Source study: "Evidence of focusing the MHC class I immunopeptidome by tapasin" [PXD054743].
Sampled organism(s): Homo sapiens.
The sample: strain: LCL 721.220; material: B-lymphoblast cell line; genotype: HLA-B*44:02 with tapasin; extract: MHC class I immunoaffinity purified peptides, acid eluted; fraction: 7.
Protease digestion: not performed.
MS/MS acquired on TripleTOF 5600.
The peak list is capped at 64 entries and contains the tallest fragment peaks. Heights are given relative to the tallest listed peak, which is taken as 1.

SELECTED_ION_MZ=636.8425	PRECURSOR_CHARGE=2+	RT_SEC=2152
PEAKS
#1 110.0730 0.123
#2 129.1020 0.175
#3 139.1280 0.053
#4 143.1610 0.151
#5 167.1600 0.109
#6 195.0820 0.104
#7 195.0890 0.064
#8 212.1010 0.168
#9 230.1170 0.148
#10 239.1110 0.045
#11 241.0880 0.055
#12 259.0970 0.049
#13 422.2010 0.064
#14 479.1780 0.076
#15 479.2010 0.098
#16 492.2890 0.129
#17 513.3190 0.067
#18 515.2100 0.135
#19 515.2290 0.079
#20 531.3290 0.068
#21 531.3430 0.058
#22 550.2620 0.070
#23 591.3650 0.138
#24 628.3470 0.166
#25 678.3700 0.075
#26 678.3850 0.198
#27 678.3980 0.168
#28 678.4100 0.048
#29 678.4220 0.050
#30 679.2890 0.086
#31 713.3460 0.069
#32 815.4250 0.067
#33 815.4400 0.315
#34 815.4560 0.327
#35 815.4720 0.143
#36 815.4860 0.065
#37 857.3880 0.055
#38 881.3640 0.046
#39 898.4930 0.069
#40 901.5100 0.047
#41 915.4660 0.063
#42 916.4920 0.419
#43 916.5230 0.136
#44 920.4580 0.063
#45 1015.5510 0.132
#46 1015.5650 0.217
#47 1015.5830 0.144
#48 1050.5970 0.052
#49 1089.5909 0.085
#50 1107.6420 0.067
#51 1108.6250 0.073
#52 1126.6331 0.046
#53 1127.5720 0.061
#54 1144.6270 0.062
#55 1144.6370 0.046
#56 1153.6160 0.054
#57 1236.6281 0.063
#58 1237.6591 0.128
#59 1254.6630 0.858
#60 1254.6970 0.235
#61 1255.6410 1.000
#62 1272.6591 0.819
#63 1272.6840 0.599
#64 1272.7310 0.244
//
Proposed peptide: QEVTHSVRIGF, very high, 99%
Mods: none; Molecular formula: C56H89N17O17; Calculated monoisotopic mass: 1271.6622 Da; Share of listed intensity explained: 26%; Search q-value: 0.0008; Species: Homo sapiens; Measured neutral mass: 1271.670 Da; Residues whose order the peaks leave open: R8-F11
Fragment matches: 110.0730 = H immonium, 230.1170 = a2, 492.2890 = y4, 591.3650 = y5, 678.3980 = y6, 815.4560 = y7, 898.4930 = y8-H2O, 916.4920 = y8, 920.4580 = b8-NH3, 1015.5650 = y9, 1089.5909 = b10-H2O, 1127.5720 = y10-NH3, 1144.6270 = y10, 1272.6840 = precursor